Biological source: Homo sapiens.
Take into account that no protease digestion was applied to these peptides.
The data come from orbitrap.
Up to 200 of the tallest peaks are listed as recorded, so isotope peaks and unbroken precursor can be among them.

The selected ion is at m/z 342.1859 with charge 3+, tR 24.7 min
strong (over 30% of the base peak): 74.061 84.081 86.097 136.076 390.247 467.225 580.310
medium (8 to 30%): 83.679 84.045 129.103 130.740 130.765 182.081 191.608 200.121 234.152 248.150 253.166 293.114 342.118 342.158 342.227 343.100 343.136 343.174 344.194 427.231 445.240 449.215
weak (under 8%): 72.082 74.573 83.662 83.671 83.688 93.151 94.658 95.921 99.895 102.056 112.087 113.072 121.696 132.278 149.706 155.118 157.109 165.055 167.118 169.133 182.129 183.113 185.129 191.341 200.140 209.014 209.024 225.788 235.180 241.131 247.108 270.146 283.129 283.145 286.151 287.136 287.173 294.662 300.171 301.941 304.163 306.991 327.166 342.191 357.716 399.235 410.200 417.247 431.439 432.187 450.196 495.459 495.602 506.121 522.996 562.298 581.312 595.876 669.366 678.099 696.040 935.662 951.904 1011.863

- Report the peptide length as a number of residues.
  The peptide is 9 residues long.

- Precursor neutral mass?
  Result 1023.536 Da; calc: (m/z − 1.00728) × 3.

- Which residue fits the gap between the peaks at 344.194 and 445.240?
  With a residue mass of 101.048, threonine (T) matches the gap of 101.046.

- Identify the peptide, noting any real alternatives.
  KASGTLREY (0.99)

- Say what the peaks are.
  Imm-T 74.061
Imm-E-H2O 84.045
Imm-K-NH3 84.081
Imm-L/I 86.097
Imm-E 102.056
Imm-R-NH3 112.087
Imm-Y 136.076
y1 182.081
b2-H2O 182.129
b2-NH3 183.113
b2 200.140
b3-NH3 270.146
int(RE) 286.151
b3 287.173
y2-H2O 293.114
b4-NH3 327.166
b4 344.194
b7²⁺ 357.716
int(LRE) 399.235
a5 417.247
b5-H2O 427.231
b5 445.240
y3-H2O 449.215
y3-NH3 450.196
y3 467.225
y4-H2O 562.298
y4 580.310
y4 M+1 581.312

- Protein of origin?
  Large ribosomal subunit protein eL20 (RPL18A, Q02543), residues 2 to 10.

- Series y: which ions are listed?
  y1, y3 and y4.

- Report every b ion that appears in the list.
  b2, b3, b4, b5 and b7.

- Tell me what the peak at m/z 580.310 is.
  It is y4 at m/z 580.310: the last 4 residues (LREY), charge 1+.